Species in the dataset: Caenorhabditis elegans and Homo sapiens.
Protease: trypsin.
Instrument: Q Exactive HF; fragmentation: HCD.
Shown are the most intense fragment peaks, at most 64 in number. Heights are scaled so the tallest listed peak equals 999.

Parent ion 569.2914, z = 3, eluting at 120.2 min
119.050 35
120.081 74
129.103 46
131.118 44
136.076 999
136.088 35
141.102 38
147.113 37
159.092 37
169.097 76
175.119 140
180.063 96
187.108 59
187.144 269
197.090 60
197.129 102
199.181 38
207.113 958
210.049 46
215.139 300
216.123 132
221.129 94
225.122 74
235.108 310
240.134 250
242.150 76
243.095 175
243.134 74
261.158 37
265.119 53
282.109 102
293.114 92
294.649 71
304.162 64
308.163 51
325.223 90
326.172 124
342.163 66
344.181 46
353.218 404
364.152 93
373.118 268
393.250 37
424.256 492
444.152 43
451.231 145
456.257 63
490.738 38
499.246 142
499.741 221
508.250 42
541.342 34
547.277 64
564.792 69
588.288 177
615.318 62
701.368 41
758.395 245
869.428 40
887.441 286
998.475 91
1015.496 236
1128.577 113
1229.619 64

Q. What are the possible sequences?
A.
1. AYELTLQEGLHFER | very high

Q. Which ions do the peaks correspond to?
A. 120.081 = F immonium; 136.076 = Y immonium; 175.119 = y1; 187.144 = internal LT-28; 197.129 = internal LT-18; 207.113 = a2; 215.139 = internal LT; 225.122 = internal EL-18; 235.108 = b2; 242.150 = internal LQ; 243.134 = internal EL; 265.119 = internal YE-28; 293.114 = internal YE; 294.649 = y4^2; 304.162 = y2; 326.172 = internal ELT-18; 344.181 = internal ELT; 364.152 = b3; 451.231 = y3; 499.246 = y8-18^2; 499.741 = y8-17^2; 508.250 = y8^2; 564.792 = y9^2; 588.288 = y4; 615.318 = y10^2; 701.368 = y5; 758.395 = y6; 869.428 = y7-18; 887.441 = y7; 998.475 = y8-17; 1015.496 = y8; 1128.577 = y9; 1229.619 = y10

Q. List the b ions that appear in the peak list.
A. b2 and b3.

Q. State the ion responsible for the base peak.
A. Identity of m/z 136.076: Y immonium - the immonium ion of tyrosine.

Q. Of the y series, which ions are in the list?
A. y1, y2, y3, y4, y5, y6, y7, y8, y9 and y10.